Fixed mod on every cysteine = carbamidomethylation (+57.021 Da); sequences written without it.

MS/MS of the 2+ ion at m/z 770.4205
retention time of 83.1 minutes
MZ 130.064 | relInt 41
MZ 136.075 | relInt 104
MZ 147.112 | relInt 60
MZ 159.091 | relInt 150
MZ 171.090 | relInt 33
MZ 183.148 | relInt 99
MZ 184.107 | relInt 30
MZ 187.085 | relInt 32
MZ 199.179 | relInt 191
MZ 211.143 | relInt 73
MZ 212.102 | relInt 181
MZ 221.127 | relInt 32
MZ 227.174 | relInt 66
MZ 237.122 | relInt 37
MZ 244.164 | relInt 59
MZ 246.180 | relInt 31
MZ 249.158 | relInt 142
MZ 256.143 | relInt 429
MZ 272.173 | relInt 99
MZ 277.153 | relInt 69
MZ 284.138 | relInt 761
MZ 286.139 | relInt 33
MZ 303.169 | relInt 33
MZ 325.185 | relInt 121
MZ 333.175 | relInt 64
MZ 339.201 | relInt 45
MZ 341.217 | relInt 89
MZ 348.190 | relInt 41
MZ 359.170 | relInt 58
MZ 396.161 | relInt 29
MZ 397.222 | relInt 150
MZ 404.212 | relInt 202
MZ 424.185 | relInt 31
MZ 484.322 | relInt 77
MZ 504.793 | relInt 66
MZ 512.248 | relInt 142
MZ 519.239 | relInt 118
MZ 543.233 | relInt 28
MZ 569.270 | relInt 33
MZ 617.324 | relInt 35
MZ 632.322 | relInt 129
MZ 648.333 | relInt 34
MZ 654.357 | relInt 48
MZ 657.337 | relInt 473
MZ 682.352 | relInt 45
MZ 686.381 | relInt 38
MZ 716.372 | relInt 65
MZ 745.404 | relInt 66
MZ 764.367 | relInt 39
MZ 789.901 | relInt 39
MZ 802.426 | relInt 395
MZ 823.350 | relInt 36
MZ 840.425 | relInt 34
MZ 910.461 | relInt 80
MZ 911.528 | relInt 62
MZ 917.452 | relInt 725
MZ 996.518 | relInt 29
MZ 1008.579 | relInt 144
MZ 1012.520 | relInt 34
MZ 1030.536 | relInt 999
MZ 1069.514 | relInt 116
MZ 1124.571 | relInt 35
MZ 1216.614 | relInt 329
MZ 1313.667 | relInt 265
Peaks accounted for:
147.112 → y1
333.175 → y3
404.212 → y4
519.239 → y5
632.322 → y6
745.404 → y7
802.426 → y8
917.452 → y9
1030.536 → y10
1216.614 → y11
1313.667 → y12
657.337 → y12²⁺
227.174 → b2
1012.520 → y10-H2O
648.333 → y12-H2O²⁺
199.179 → a2
183.148 → internal LP-CO
211.143 → internal LP
256.143 → internal PW-CO
284.138 → internal PW
286.139 → internal IDG
397.222 → internal LPW
512.248 → internal PWID
569.270 → internal PWIDG
682.352 → internal PWIDGL
159.091 → imm. W
Peptide call: LLPWIDGLLDAGEK
Match confidence: very strong, 99%
Runners-up: -
Mods: none; Precursor error: -5.2 ppm; Intensity explained: 72%; Cleavages seen: 11 of 13; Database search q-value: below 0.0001; Precursor neutral mass: 1538.826 Da

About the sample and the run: Proteolysis: trypsin. Fragmentation by HCD; spectra measured on Orbitrap Fusion Lumos.